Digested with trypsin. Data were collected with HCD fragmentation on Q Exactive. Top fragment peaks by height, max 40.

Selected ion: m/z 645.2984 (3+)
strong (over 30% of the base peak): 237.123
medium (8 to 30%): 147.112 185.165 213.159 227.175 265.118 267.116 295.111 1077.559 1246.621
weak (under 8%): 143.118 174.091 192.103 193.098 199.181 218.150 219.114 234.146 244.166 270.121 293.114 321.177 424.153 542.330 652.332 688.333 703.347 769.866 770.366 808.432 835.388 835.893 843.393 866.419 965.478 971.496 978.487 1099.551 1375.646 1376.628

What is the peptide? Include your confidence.
1. TYMYEFQYRPSFSSK, probability 0.99

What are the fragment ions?
y1 (147.112); y2 (234.146); a2 (237.123); b2 (265.118); internal-YM-CO (267.116); internal-YE (293.114); internal-YM (295.111); y3 (321.177); internal-MYE (424.153); y6 (652.332); y11++ (688.333); y12++ (769.866); y12++ isotope (770.366); y7 (808.432); y13++ (835.388); y13++ isotope (835.893); y8 (971.496); y9 (1099.551); y10 (1246.621)

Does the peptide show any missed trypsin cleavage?
Count: 0.

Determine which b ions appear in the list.
b2.

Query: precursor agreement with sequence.
Theory gives m/z 645.2978; the error is then +0.9 ppm.

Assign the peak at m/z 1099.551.
m/z: 1099.551 | Ion: y9 | Description: the last 9 residues (QYRPSFSSK), charge 1+